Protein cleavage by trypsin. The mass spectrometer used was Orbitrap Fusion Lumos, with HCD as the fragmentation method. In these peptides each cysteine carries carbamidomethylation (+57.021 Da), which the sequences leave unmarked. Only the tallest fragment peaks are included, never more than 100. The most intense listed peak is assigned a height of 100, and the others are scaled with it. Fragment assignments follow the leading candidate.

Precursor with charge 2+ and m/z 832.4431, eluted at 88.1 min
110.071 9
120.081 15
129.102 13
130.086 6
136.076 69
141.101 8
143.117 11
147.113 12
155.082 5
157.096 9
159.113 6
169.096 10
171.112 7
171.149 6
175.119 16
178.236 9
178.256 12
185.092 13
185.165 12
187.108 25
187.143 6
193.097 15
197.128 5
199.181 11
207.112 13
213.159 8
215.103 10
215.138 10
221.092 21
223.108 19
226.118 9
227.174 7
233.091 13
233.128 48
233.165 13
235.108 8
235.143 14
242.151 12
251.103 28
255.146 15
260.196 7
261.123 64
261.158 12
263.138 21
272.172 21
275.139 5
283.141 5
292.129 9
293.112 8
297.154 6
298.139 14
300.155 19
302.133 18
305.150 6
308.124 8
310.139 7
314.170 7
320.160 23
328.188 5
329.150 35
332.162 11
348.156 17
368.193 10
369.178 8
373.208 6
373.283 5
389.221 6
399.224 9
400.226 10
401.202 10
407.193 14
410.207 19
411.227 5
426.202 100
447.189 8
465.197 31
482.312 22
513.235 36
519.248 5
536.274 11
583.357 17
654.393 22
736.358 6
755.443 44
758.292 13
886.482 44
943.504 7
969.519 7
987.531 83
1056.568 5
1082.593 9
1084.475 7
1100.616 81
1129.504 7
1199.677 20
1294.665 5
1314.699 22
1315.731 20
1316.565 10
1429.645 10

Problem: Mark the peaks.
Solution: 175.119 -> y1, 272.172 -> y2, 482.312 -> y4, 583.357 -> y5, 654.393 -> y6, 755.443 -> y7, 886.482 -> y8, 987.531 -> y9, 1100.616 -> y10, 1199.677 -> y11, 1314.699 -> y12, 251.103 -> b2, 465.197 -> b4, 255.146 -> y2-17, 969.519 -> y9-18, 233.091 -> b2-18, 332.162 -> b3-18, 447.189 -> b4-18, 223.108 -> a2, 302.133 -> internal-SVD, 314.170 -> internal-VDV, 328.188 -> internal-DVL, 401.202 -> internal-SVDV, 136.076 -> immonium Y

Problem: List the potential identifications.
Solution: YSVDVLTMTATPIPR - high, 99%

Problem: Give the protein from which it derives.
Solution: Transcription-repair-coupling factor (mfd, Q2RMB9), residues 774 to 788; number of other genes with the same peptide: 1.

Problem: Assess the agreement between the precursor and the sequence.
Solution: Compared with the calculated m/z (832.4398), the error amounts to +3.9 ppm.